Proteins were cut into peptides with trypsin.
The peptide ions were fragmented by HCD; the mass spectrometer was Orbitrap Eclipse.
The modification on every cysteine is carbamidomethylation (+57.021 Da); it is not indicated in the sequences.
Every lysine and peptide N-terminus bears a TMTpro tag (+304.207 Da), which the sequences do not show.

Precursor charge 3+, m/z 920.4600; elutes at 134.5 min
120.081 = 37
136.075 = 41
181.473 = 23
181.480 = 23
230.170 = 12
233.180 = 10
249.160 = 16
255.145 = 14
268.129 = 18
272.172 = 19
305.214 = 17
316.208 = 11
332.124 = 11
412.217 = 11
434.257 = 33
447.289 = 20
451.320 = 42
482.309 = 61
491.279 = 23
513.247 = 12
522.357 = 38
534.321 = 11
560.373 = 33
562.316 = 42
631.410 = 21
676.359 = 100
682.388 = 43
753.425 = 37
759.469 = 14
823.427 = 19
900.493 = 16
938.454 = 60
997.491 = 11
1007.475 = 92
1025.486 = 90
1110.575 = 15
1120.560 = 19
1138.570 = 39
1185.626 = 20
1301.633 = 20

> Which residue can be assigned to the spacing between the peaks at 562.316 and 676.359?
Subtraction gives 114.043, which matches the residue mass of asparagine (N) (114.043).

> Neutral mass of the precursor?
(m/z − 1.00728) × 3 = 2758.358 Da.

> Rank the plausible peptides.
EGANFDSIYICPSTFACAK (0.99)

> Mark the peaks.
676.359: b4, 1007.475: b7-18, 1025.486: b7, 938.454: b6, 682.388: y3, 562.316: b3, 451.320: y1, 136.075: Y immonium, 1138.570: b8, 522.357: y2, 120.081: F immonium, 753.425: y4, 434.257: b1, 491.279: b2, 1301.633: b9, 1185.626: y8, 823.427: b5, 1120.560: b8-18, 305.214: cleaved tag, 900.493: y5, 1110.575: a8, 534.321: a3, 997.491: a7

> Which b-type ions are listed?
b1, b2, b3, b4, b5, b6, b7, b8 and b9.

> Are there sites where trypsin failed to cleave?
None.

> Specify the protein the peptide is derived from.
Protein deacetylase HDAC6 (Hdac6, Q9Z2V5, Mus musculus), residues 561 to 579.

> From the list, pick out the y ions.
y1, y2, y3, y4, y5 and y8.